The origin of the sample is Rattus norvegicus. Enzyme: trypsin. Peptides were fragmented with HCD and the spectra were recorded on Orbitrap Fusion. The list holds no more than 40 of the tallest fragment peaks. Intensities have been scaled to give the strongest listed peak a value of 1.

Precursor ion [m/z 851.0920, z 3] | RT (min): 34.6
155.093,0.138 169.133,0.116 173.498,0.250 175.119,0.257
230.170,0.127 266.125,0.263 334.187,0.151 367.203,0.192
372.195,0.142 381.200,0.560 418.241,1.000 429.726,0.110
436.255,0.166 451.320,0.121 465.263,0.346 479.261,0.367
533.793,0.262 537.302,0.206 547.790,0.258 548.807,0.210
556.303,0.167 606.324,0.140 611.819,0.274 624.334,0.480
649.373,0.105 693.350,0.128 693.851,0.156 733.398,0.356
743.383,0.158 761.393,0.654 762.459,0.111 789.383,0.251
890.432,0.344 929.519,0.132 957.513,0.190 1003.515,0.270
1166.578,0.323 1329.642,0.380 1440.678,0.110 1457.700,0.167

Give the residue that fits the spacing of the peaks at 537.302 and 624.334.
Gap: 87.032 | Match: serine (S) | Residue mass: 87.032

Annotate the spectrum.
y1 +R (175.12), y4 +GSV (418.24), y8 (789.38), y9 +T (890.43), y10 +L (1003.52), y11 +Y (1166.58), y12 +Y (1329.64), y13 +Q (1457.70), b1 +[TMTpro]-M (436.26), b2 +T (537.30), b3 +S (624.33), b4 +H (761.39), b4^2 (381.20), b5^2 +P (429.73), b6 +V (957.51), b6^2 (479.26), b7^2 +H (547.79), b8^2 +Q (611.82), b9^2 +Y (693.35), y13-17 (1440.68), b3-18 (606.32), b4-18 (743.38), b4-18^2 (372.20), a4 (733.40), a6 (929.52), internal HQ (266.13), internal HPV (334.19), b9^2 13C (693.85)

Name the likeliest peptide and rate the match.
[TMTpro]-MTSHPVHQYYLTGAQDGSVR, 99%

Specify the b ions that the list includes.
b1, b2, b3, b4, b5, b6, b7, b8 and b9.

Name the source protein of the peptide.
Dmx-like 2 (Dmxl2, F1M3W5), residues 2789 to 2808.

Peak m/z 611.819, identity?
You are looking at b8^2 at m/z 611.819, which corresponds to the first 8 residues (MTSHPVHQ), charge 2+.

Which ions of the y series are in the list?
y1, y4, y8, y9, y10, y11, y12 and y13.